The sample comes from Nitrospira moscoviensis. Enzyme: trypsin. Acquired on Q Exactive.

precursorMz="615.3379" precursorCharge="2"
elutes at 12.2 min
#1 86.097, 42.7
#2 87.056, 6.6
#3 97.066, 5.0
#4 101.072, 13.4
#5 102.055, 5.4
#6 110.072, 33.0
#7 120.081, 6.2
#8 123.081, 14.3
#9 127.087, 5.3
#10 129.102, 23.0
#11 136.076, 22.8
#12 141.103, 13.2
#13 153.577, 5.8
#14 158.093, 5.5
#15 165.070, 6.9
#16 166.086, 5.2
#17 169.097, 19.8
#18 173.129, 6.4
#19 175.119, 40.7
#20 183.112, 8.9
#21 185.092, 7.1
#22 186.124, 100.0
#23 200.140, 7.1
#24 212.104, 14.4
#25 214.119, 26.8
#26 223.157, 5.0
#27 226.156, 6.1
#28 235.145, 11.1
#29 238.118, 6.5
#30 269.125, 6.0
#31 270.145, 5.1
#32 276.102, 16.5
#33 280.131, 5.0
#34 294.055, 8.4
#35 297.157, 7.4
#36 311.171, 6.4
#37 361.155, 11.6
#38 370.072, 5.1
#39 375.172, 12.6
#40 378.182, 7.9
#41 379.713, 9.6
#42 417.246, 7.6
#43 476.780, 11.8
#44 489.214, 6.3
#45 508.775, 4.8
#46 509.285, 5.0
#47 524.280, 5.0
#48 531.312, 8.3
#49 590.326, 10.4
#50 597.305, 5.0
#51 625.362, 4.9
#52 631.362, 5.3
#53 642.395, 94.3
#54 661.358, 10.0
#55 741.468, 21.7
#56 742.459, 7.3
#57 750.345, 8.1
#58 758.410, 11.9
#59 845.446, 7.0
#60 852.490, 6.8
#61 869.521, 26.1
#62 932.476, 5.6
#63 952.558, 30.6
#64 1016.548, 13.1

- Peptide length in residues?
  10 residues long.

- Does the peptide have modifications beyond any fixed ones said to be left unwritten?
  Yes. The peptide carries the following: oxidation on M3.

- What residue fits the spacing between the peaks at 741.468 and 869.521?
  The gap comes to 128.053. The residue that fits is glutamine (Q), residue mass 128.059.

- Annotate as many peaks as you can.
  175.119 is y1, 417.246 is y3, 642.395 is y5, 741.468 is y6, 869.521 is y7, 214.119 is b2, 361.155 is b3, 489.214 is b4, 158.093 is y1-NH3, 625.362 is y5-NH3, 852.490 is y7-NH3, 952.558 is y8-CH4SO, 297.157 is b3-CH4SO, 524.280 is b5-CH4SO, 87.056 is a1, 186.124 is a2, 226.156 is internal PK, 276.102 is internal M(+15.99)Q, 375.172 is internal VM(+15.99)Q, 86.097 is imm L/I, 101.072 is imm Q, 102.055 is imm E

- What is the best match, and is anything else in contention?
  NVM(+15.99)QVPKLER, confident, 99%

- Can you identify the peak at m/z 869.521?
  The signal at m/z 869.521 is annotated y7: the last 7 residues (QVPKLER), charge 1+.